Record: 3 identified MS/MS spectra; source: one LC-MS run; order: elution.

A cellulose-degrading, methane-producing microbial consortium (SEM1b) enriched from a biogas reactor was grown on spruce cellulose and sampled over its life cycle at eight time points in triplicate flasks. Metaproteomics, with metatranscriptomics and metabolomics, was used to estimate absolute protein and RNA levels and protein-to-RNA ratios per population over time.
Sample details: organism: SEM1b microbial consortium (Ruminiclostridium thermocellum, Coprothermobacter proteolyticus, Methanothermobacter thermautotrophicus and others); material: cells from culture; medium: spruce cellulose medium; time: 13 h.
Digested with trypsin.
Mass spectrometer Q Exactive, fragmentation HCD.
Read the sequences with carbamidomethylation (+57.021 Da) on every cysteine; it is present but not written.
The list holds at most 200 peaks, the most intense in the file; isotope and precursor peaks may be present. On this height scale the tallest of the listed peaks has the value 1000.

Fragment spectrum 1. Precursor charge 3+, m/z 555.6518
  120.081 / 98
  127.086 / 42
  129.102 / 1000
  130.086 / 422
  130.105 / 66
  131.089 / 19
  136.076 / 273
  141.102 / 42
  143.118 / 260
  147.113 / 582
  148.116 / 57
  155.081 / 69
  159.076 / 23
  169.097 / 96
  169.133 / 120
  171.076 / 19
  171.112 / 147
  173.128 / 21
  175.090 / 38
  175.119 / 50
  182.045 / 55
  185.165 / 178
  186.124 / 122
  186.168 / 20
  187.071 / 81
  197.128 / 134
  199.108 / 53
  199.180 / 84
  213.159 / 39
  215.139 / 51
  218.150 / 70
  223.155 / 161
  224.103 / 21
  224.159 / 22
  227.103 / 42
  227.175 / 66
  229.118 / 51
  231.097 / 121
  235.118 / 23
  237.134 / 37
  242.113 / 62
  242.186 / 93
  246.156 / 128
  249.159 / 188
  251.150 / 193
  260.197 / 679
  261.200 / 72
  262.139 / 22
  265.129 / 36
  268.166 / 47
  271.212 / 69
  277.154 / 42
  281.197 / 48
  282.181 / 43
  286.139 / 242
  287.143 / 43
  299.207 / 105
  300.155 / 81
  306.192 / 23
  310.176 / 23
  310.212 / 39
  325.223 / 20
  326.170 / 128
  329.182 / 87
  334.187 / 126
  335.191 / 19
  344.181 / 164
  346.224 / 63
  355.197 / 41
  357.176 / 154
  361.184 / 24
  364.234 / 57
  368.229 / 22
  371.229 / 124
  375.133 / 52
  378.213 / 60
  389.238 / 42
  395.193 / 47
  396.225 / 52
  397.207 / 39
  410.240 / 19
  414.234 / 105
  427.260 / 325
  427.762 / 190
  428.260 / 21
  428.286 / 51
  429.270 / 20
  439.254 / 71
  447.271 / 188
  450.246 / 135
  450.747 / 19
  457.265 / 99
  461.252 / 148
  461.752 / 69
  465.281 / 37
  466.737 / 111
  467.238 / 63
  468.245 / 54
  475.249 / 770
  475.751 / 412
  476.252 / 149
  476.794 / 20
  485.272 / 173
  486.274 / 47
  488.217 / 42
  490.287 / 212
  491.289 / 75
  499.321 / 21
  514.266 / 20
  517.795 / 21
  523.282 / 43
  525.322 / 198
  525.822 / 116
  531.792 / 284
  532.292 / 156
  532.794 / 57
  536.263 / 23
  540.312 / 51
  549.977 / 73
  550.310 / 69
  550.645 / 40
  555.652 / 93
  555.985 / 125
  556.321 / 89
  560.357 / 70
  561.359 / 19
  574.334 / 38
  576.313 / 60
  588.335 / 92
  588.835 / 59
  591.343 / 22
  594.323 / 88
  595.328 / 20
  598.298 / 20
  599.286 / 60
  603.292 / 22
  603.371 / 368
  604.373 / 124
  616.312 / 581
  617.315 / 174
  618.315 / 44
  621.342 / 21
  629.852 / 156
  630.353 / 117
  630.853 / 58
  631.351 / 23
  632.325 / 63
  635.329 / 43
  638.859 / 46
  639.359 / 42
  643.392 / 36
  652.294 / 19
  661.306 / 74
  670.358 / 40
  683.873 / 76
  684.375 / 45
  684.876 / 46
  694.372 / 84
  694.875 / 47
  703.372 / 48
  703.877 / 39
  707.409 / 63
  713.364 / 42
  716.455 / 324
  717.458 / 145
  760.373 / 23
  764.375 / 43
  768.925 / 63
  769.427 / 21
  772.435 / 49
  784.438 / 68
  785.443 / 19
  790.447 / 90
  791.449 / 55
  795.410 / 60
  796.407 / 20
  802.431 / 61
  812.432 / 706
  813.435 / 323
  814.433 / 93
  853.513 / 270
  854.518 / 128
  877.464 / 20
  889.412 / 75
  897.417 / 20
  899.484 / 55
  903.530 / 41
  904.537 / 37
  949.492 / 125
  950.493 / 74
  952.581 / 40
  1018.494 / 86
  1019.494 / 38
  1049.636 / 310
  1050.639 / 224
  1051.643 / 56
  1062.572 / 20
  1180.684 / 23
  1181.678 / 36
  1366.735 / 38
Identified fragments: y1 +K at 147.113 | y2 +L at 260.197 | y3 +E at 389.238 | y4 +T at 490.287 | y5 +I at 603.371 | y6 +I at 716.455 | y7 +H at 853.513 | y7^2+ at 427.260 | y8 +V at 952.581 | y8^2+ at 476.794 | y9 +P at 1049.636 | y9^2+ at 525.322 | y10 +M at 1180.684 | y12 +DA at 1366.735 | y12^2+ at 683.873 | y14^2+ +GI at 768.925 | b2 +KG at 186.124 | b3 +I at 299.207 | b4 +D at 414.234 | b5 +A at 485.272 | b6 +M at 616.312 | b7 +P at 713.364 | b8 +V at 812.432 | b9 +H at 949.492 | b9^2+ at 475.249 | b10 +I at 1062.572 | b10^2+ at 531.792 | b11^2+ +I at 588.335 | b12^2+ +T at 638.859 | b13^2+ +E at 703.372 | y1-H2O at 129.102 | y1-NH3 at 130.086 | y2-H2O at 242.186 | y3-H2O at 371.229 | y4-NH3^2+ at 237.134 | b2-NH3 at 169.097 | b3-H2O at 281.197 | b3-NH3 at 282.181 | b3-H2O^2+ at 141.102 | b4-H2O at 396.225 | b4-NH3 at 397.207 | b4-NH3^2+ at 199.108 | b6-H2O at 598.298 | b6-NH3 at 599.286 | b8-NH3 at 795.410 | b9-NH3^2+ at 466.737 | b10-NH3^2+ at 523.282 | b12-H2O^2+ at 629.852 | b13-H2O^2+ at 694.372 | a3 at 271.212 | a8 at 784.438 | parent-NH3^3+ at 549.977 | parent^3+ at 555.652 | int GI-CO at 143.118 | int DA-CO at 159.076 | int PV-CO at 169.133 | int GI at 171.112 | int DA at 187.071 | int PV at 197.128 | int II-CO at 199.180 | int IT at 215.139 | int HI-CO at 223.155 | int II at 227.175 | int ID at 229.118 | int TE at 231.097 | int HI at 251.150 | int GID at 286.139 | int IDA at 300.155 | int ITE-H2O at 326.170 | int PVH at 334.187 | int ITE at 344.181 | int GIDA at 357.176 | int HII at 364.234 | int PVHI at 447.271 | int IITE at 457.265 | int HIIT at 465.281 | int PVHII at 560.357 | y1-H2O 13C at 130.105 | y1-NH3 13C at 131.089 | y1 13C at 148.116 | int HI-CO 13C at 224.159 | y2 13C at 261.200 | int GID 13C at 287.143 | int PVH 13C at 335.191 | y7^2+ 13C at 427.762 | y7^2+ 13C2 at 428.260 | b9-NH3^2+ 13C at 467.238 | b9^2+ 13C at 475.751 | b9^2+ 13C2 at 476.252 | b5 13C at 486.274 | y4 13C at 491.289 | y9^2+ 13C at 525.822 | b10^2+ 13C at 532.292 | b10^2+ 13C2 at 532.794 | parent-NH3^3+ 13C at 550.310 | parent-NH3^3+ 13C2 at 550.645 | parent^3+ 13C at 555.985 | parent^3+ 13C2 at 556.321 | int PVHII 13C at 561.359 | b11^2+ 13C at 588.835 | y5 13C at 604.373 | b6 13C at 617.315 | b6 13C2 at 618.315 | b12-H2O^2+ 13C at 630.353 | b12-H2O^2+ 13C2 at 630.853 | b12-H2O^2+ 13C3 at 631.351 | b12^2+ 13C at 639.359 | y12^2+ 13C at 684.375 | y12^2+ 13C2 at 684.876 | b13-H2O^2+ 13C at 694.875 | b13^2+ 13C at 703.877 | y6 13C at 717.458 | y14^2+ 13C at 769.427 | a8 13C at 785.443 | b8-NH3 13C at 796.407 | b8 13C at 813.435 | b8 13C2 at 814.433 | y7 13C at 854.518 | b9 13C at 950.493 | y9 13C at 1050.639 | y9 13C2 at 1051.643
Ranking:
1. KGIDAMPVHIITELK - 0.99

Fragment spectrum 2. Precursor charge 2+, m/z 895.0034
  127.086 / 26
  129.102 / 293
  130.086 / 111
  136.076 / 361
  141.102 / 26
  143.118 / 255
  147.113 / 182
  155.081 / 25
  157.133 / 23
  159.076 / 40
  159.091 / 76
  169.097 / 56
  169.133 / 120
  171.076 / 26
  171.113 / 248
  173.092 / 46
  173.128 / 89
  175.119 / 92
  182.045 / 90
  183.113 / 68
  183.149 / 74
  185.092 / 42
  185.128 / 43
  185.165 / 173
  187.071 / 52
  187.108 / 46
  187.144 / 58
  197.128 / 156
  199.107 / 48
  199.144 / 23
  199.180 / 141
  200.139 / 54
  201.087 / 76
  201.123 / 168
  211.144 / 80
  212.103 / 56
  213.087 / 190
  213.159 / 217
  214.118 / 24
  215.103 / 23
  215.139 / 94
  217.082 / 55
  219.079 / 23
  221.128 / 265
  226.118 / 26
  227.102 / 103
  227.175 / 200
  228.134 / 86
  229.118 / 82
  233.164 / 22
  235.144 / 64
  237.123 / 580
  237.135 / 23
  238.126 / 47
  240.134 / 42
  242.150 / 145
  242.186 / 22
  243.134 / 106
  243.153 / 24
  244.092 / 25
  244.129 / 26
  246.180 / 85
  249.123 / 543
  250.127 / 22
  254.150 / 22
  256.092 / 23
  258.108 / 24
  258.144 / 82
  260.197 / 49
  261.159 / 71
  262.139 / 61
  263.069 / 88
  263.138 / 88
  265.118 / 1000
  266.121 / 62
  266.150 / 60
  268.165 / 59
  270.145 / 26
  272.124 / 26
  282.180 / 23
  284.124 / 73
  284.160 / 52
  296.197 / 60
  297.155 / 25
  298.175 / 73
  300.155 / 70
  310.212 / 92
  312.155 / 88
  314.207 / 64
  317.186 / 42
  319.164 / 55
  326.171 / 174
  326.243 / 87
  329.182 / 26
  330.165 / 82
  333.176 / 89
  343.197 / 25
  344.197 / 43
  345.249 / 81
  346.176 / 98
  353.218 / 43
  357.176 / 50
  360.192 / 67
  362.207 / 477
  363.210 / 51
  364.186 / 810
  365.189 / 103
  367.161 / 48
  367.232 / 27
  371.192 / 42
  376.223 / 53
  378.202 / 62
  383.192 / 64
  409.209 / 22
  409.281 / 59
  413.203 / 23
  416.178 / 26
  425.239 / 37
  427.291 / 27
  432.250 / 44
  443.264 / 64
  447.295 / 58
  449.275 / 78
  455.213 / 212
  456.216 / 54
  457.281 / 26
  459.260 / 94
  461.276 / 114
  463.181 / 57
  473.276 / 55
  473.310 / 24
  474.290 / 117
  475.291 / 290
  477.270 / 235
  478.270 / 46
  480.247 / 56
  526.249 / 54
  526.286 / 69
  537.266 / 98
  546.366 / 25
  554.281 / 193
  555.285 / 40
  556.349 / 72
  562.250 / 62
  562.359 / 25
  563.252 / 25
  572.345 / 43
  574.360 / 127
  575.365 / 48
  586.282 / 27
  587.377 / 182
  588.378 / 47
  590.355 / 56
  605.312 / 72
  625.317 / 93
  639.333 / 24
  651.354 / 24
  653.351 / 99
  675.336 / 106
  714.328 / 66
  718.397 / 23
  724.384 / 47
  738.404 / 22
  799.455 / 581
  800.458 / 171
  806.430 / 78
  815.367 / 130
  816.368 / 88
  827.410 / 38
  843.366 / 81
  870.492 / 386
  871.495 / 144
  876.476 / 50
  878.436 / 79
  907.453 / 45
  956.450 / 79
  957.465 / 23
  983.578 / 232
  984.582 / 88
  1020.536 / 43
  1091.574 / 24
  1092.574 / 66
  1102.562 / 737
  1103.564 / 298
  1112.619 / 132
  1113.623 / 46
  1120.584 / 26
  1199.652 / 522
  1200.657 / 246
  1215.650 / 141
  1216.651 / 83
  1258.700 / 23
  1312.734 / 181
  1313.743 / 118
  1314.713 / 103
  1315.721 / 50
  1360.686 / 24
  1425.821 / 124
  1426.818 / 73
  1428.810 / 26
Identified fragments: y1 +K at 147.113 | y2 +I at 260.197 | y5 +TDE at 605.312 | y6 +L at 718.397 | y10 at 1102.562 | y11 +I at 1215.650 | y12 +V at 1314.713 | b2 +TF at 249.123 | b3 +I at 362.207 | b4 +I at 475.291 | b5 +V at 574.360 | y1-H2O at 129.102 | y1-NH3 at 130.086 | y2-H2O at 242.186 | b3-H2O at 344.197 | b4-H2O at 457.281 | b5-H2O at 556.349 | a2 at 221.128 | a4 at 447.295 | a5 at 546.366 | b2 13C at 250.127 | b3 13C at 363.210 | b5 13C at 575.365 | y10 13C at 1103.564 | y11 13C at 1216.651 | y12 13C at 1315.721
Ranking:
1. TFIIVIPEGTLTDEIK - 0.90

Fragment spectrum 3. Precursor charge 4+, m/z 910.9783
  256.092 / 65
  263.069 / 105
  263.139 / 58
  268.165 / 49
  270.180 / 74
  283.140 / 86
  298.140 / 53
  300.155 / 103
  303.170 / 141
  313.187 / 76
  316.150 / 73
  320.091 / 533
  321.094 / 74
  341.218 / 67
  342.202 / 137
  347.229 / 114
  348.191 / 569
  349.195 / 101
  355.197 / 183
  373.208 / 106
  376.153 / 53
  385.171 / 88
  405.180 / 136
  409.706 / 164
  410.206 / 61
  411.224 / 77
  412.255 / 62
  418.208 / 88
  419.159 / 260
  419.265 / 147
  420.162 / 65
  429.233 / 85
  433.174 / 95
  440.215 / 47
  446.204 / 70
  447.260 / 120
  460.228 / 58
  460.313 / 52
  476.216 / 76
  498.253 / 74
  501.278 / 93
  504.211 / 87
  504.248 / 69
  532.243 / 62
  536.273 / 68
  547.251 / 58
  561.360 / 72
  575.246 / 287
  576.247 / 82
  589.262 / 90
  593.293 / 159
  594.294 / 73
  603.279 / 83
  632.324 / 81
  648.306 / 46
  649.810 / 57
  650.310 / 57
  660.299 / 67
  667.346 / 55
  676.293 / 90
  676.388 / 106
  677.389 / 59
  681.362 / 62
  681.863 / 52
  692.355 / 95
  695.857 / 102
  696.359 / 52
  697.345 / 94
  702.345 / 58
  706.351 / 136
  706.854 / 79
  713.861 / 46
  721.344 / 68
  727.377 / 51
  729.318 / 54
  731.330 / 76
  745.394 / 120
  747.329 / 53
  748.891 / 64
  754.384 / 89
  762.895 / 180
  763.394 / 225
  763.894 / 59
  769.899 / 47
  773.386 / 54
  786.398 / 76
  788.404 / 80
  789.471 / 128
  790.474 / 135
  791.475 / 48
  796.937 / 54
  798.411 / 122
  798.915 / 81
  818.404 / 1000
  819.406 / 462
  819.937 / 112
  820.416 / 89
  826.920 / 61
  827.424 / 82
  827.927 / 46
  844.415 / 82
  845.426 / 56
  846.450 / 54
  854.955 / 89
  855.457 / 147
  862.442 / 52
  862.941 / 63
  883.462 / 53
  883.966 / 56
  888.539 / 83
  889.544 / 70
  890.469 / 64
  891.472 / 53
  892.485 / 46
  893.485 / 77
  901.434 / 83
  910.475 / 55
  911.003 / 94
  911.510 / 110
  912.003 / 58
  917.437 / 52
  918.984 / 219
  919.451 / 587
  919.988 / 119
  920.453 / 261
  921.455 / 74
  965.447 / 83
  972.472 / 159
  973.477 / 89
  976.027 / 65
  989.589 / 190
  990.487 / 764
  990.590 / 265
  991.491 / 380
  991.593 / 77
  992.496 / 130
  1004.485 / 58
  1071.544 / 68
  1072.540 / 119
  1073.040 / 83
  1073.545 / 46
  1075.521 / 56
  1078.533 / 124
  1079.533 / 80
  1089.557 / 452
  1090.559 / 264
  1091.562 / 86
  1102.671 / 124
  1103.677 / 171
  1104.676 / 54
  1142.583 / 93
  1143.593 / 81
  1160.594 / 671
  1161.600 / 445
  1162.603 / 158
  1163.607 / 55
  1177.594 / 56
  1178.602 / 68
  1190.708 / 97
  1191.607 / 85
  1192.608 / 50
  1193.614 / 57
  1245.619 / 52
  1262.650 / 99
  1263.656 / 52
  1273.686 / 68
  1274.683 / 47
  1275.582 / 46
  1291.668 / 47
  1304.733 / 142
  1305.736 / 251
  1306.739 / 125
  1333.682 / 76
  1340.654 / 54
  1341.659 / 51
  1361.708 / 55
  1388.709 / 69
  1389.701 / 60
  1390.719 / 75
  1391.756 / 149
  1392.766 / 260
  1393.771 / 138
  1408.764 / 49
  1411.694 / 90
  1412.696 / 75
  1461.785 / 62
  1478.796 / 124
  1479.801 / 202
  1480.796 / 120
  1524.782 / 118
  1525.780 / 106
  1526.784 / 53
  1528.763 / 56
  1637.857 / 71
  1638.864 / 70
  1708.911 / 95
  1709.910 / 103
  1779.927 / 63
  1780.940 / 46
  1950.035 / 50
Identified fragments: y3 +EPK at 373.208 | y4 +Y at 536.273 | y5 +G at 593.293 | y6 +Q at 721.344 | y7 +P at 818.404 | y7^2+ at 409.706 | y8 +T at 919.451 | y8^2+ at 460.228 | y9 +A at 990.487 | y10 +V at 1089.557 | y11 +A at 1160.594 | y12 +I at 1273.686 | y13 +D at 1388.709 | b3 +LAY at 348.191 | b4 +V at 447.260 | b13^2+ at 649.810 | b14 +L at 1411.694 | b14^2+ at 706.351 | b15 +L at 1524.782 | b15^2+ at 762.895 | b16 +L at 1637.857 | b17 +A at 1708.911 | b17^2+ at 854.955 | b18 +A at 1779.927 | b18^2+ at 890.469 | b19^2+ +G at 918.984 | b20 +L at 1950.035 | b28^2+ at 1361.708 | y3-H2O at 355.197 | y8-H2O at 901.434 | y9-H2O at 972.472 | y10-H2O at 1071.544 | y10-NH3 at 1072.540 | y11-H2O at 1142.583 | y15-CH4SO at 1528.763 | b14-H2O^2+ at 697.345 | b15-NH3^2+ at 754.384 | a4 at 419.265 | int M(ox)D at 263.069 | int YV at 263.139 | int GLV at 270.180 | int PQG at 283.140 | int DIA at 300.155 | int LAAG at 313.187 | int GM(ox)D at 320.091 | int AGLV at 341.218 | int M(ox)DI at 376.153 | int VGM(ox)D at 419.159 | int GM(ox)DI at 433.174 | int PQGY at 446.204 | int PQGYE at 575.246 | int GM(ox)D 13C at 321.094 | b3 13C at 349.195 | y7^2+ 13C at 410.206 | int VGM(ox)D 13C at 420.162 | int PQGYE 13C at 576.247 | y5 13C at 594.294 | b13^2+ 13C at 650.310 | b14^2+ 13C at 706.854 | b15^2+ 13C at 763.394 | b15^2+ 13C2 at 763.894 | y7 13C at 819.406 | y7 13C2 at 820.416 | b17^2+ 13C at 855.457 | y8 13C at 920.453 | y8 13C2 at 921.455 | y9-H2O 13C at 973.477 | y9 13C at 991.491 | y9 13C2 at 992.496 | y10-NH3 13C at 1073.545 | y10 13C at 1090.559 | y10 13C2 at 1091.562 | y11-H2O 13C at 1143.593 | y11 13C at 1161.600 | y11 13C2 at 1162.603 | y11 13C3 at 1163.607 | y12 13C at 1274.683 | b14 13C at 1412.696 | b15 13C at 1525.780 | b15 13C2 at 1526.784 | b16 13C at 1638.864 | b17 13C at 1709.910 | b18 13C at 1780.940
Ranking:
1. LAYVGDGNNVAHSLLLAAGLVGM(ox)DIAVATPQGYEPK - 0.90